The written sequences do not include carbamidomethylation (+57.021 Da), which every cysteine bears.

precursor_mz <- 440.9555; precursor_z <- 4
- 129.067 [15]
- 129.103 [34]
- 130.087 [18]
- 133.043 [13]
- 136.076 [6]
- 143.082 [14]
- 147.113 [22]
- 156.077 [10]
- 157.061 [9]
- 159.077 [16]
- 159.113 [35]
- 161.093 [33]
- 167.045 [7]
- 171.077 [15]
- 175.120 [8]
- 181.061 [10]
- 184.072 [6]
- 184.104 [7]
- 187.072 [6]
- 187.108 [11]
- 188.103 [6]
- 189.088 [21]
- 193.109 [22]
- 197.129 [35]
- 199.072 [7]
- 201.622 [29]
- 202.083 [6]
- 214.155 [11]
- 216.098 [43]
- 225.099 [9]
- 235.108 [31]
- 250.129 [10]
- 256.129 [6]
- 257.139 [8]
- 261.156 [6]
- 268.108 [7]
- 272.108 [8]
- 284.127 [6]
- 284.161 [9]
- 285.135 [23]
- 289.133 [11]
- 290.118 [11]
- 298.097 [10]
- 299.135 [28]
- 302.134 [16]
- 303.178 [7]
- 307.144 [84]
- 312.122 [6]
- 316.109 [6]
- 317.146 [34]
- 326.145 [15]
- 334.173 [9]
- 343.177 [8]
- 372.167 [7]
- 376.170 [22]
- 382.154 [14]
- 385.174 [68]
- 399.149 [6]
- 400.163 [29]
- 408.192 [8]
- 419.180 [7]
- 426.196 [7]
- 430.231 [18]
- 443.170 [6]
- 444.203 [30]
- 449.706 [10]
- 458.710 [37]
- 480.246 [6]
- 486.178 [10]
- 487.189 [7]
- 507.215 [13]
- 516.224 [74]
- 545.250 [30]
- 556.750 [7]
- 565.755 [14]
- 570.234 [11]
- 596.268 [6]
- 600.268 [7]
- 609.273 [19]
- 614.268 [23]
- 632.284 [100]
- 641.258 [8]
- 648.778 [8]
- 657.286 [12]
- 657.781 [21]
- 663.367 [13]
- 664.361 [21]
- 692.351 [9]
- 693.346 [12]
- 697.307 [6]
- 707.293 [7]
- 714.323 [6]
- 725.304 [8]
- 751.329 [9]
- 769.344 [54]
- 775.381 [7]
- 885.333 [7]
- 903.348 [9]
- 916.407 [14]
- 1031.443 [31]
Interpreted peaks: y1 (147.113), y2 (307.144), y3 (444.203), y4 (545.250), y5 (632.284), y6 (769.344), y6++ (385.174), y7 (916.407), y7++ (458.710), y8 (1031.443), y8++ (516.224), y9++ (565.755), y10++ (609.273), b2 (189.088), b3 (317.146), b4 (430.231), y1-H2O (129.103), y1-NH3 (130.087), y2-H2O (289.133), y2-NH3 (290.118), y6-H2O (751.329), y6-H2O++ (376.170), y7-H2O++ (449.706), y8-H2O++ (507.215), y11-H2O++ (657.286), y11-NH3++ (657.781), y12-NH3++ (714.323), b2-H2O (171.077), b3-H2O (299.135), b10-NH3++ (556.750), b11-NH3++ (600.268), a2 (161.093), int SV-CO (159.113), int NS-H2O (184.072), int SV (187.108), int SQ-CO (188.103), int NS (202.083), int SQ (216.098), int HS (225.099), int FH-CO (257.139), int SVD-H2O (284.127), int FH (285.135), int HC (298.097), int SVD (302.134), int HST (326.145), int FHS (372.167), int DFH (400.163), int STHC (486.178), Imm-C(cam) (133.043)
Peptide: TSQINSVDFHSTHCK
Estimated probability: 99%
Modifications: only the fixed ones
Mass error: -1.1 ppm
Explained intensity: 68%
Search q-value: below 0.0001
From protein: Pyruvate decarboxylase (FUG_LOCUS350162, A0A2H3FU73)
Observed mass: 1759.793 Da
Residues the ladder does not order: T1-S2

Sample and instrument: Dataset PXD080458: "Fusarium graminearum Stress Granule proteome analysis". The sample was taken from Fusarium graminearum. Experimental condition: extract: stress granule-enriched fraction. The proteins underwent trypsin digestion. These spectra were measured on Q Exactive.